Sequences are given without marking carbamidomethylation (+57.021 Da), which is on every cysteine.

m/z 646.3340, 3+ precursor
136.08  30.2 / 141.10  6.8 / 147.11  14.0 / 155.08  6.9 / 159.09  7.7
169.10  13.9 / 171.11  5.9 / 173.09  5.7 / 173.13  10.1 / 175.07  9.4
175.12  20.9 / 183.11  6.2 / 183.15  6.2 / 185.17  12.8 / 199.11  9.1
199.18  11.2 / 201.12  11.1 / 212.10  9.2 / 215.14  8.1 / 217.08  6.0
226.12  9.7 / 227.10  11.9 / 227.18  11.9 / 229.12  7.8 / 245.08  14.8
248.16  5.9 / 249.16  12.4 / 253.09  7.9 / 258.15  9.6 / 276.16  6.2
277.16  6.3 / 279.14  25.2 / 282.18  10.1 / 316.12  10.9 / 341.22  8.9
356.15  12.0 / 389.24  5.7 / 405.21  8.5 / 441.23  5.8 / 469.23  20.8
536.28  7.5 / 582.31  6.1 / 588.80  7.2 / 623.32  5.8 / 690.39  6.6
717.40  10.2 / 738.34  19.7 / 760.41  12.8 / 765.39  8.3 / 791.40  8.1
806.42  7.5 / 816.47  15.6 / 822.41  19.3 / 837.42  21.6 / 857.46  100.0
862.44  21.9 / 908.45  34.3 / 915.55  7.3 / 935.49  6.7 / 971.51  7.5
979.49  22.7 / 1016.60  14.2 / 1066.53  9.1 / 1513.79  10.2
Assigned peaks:
147.11 → y1
276.16 → y2
389.24 → y3
760.41 → y6
857.46 → y7
623.32 → b6
738.34 → b7
837.42 → b8
908.45 → b9
979.49 → b10
258.15 → y2-H2O
175.07 → a2
356.15 → internal PEE
469.23 → internal PEEL
582.31 → internal PEELI
Possible identities: {"DSGLIHDVAATPEELIEK": "99%"}
Formula: C84H137N21O31 | Monoisotopic mass: 1935.9789 Da | Intensity explained: 37% | Cleavages seen: 10 of 17 | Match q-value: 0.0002 | Observed mass: 1935.980 Da

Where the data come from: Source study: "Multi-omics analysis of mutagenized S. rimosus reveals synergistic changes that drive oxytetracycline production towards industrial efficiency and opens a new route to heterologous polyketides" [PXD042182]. Sample species: Streptomyces rimosus subsp. rimosus. For digestion, trypsin was used. The experiment used Q Exactive HF as its mass spectrometer. Fragments with a clear isotope pattern were recalculated as singly charged ions.